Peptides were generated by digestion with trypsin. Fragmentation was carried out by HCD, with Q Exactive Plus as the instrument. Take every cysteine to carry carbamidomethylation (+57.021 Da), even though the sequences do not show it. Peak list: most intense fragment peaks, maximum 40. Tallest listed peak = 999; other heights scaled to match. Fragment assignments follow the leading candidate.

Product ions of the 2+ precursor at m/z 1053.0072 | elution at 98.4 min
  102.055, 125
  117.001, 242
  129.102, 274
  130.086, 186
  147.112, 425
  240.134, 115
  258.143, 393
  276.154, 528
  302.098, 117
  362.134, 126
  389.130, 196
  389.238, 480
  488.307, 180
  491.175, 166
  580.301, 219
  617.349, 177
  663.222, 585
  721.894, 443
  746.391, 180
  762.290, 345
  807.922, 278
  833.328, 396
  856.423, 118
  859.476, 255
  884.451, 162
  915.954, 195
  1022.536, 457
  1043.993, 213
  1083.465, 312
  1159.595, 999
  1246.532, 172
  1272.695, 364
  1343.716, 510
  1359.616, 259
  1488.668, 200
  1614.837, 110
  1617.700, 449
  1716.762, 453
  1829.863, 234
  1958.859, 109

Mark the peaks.
147.112 y(1)+ +K, 276.154 y(2)+ +E, 389.238 y(3)+ +I, 488.307 y(4)+ +V, 617.349 y(5)+ +E, 746.391 y(6)+ +E, 859.476 y(7)+ +L, 1022.536 y(8)+ +Y, 1159.595 y(9)+ +H, 580.301 y(9)++, 1343.716 y(11)+ +AI, 721.894 y(12)++ +V, 1614.837 y(14)+ +GD, 807.922 y(14)++, 915.954 y(16)++ +SE, 362.134 b(3)+ +(pyro)-QYS, 491.175 b(4)+ +E, 663.222 b(6)+ +GD, 762.290 b(7)+ +V, 833.328 b(8)+ +A, 1083.465 b(10)+ +IH, 1246.532 b(11)+ +Y, 1359.616 b(12)+ +L, 1488.668 b(13)+ +E, 1617.700 b(14)+ +E, 1716.762 b(15)+ +V, 1829.863 b(16)+ +I, 129.102 y(1)-H2O+, 130.086 y(1)-NH3+, 258.143 y(2)-H2O+, 1043.993 precursor-H2O++, 302.098 EGD internal, 389.130 SEGD internal, 102.055 immonium E

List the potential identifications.
* (pyro)-QYSEGDVAIHYLEEVIEK: 99%

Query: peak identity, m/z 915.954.
m/z 915.954 is y(16)++: the last 16 residues (SEGDVAIHYLEEVIEK), charge 2+.

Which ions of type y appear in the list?
y1, y2, y3, y4, y5, y6, y7, y8, y9, y11, y12, y14 and y16.

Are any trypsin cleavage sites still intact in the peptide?
No missed cleavages.